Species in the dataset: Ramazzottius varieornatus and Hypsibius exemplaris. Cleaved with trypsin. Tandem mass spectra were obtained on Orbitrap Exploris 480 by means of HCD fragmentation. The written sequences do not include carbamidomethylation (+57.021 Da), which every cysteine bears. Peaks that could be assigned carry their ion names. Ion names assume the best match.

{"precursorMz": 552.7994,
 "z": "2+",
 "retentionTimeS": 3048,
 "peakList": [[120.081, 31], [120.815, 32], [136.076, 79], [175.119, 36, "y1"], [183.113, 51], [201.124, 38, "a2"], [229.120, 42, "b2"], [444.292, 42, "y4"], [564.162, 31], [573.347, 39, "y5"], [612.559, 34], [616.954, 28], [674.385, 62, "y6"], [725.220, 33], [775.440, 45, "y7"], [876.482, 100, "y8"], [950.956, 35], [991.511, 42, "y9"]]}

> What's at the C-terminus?
Residue: arginine (R).

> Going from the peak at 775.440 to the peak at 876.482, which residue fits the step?
The interval measures 101.042 and matches threonine (T), residue mass 101.048.

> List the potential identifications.
#1 LDTTTEGIVR: 99%